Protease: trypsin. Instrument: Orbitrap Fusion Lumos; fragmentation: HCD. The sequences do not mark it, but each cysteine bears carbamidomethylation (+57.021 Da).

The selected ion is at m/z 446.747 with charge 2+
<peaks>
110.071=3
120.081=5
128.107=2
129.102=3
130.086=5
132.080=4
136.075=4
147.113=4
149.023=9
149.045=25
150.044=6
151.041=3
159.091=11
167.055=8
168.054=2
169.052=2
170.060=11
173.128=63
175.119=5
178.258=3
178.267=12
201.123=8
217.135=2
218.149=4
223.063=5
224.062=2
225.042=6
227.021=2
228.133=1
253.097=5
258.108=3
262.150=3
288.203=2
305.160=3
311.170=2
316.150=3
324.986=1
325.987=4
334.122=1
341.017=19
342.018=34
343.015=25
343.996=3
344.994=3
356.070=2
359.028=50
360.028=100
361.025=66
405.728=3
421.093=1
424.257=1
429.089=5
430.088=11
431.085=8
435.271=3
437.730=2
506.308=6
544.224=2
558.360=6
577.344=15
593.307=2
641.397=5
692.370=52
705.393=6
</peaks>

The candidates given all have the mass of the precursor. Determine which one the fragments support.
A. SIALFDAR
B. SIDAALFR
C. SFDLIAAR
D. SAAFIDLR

B, which is SIDAALFR. Matched b and y ions per candidate: 4 for A, 7 for B, 1 for C and 2 for D.

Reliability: 99%
Peak assignments:
173.128,a2
692.370,y6
577.344,y5
201.123,b2
506.308,y4
175.119,y1
120.081,Imm-F
435.271,y3
316.150,b3
258.108,int. DAA
305.160,y2-NH3